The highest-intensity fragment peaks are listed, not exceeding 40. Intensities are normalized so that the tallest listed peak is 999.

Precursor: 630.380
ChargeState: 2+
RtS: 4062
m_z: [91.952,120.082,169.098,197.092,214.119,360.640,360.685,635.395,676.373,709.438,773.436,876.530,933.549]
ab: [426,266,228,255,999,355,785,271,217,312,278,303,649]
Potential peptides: {"VNIGQIIFSIR": 0.90}
Modified residues: none
Molecular formula: C58H98N16O15
Calculated monoisotopic mass: 1258.7398 Da
Matched intensity: 51%
Cleavages seen: 4 of 10
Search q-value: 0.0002
Organism: Dictyostelium discoideum
Observed mass: 1258.745 Da
Stretches of unproven order: V1-N2, Q5-I6, I7-R11
Fragment matches: 120.08 (F immonium); 197.09 (b(2)-NH3+); 214.12 (b(2)+); 635.40 (y(5)+); 876.53 (y(7)+); 933.55 (y(8)+)

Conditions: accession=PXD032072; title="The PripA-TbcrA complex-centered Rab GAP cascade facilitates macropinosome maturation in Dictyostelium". This one is from Dictyostelium discoideum. Digestion protease: trypsin. MS instrument: Q Exactive | fragmentation: HCD.